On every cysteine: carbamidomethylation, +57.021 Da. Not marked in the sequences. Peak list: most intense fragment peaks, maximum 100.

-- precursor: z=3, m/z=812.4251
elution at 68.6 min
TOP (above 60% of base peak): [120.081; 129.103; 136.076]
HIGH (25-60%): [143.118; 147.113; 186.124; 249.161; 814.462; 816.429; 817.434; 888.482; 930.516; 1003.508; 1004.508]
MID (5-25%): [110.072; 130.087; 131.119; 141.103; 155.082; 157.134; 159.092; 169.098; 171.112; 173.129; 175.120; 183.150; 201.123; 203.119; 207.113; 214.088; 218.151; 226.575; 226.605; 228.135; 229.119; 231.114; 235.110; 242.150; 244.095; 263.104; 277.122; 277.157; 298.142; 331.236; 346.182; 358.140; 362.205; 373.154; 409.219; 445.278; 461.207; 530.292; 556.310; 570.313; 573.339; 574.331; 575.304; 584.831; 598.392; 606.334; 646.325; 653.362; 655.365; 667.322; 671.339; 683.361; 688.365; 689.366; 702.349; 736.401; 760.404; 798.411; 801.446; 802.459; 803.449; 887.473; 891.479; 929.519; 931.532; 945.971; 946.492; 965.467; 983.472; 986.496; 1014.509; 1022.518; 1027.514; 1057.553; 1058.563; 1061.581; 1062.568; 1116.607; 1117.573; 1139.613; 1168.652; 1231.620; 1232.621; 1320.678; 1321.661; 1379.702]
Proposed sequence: GLGKPAEYLQFDLDSLDQNLAK (prob. 50%) / GLGKPAEYLQFDIDSLDQNLAK (prob. 50%)
The I/L forms fit the peaks equally well.
Observed mass: 2434.253 Da
Fragment ions under the best match: immonium F = 120.08; immonium Y = 136.08; y1-H2O = 129.10; a2 = 143.12; b8 = 816.43; y9 = 1003.51; y1 = 147.11; y8 = 888.48; b7 = 653.36; y2 = 218.15; y6 = 688.37; b9 = 929.52; y2-NH3 = 201.12; int. PAE = 298.14; y5 = 573.34; y1-NH3 = 130.09; b2 = 171.11; y7 = 801.45; y10 = 1116.61; int. PAEY = 461.21; y11 = 1231.62; y4 = 445.28; y3 = 331.24; y5-NH3 = 556.31; int. PAEYLQ = 702.35; int. DQN = 358.14; y6-NH3 = 671.34; b8-H2O = 798.41; b3 = 228.14; y17-NH3^2 = 983.47

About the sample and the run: Source species: Arabidopsis thaliana. Conditions of this sample: strain: Col-0; genotype: wild type; treatment: 15N metabolic labelling. Enzymatic digestion was performed using trypsin. Instrument: Orbitrap Exploris 240; fragmentation: HCD.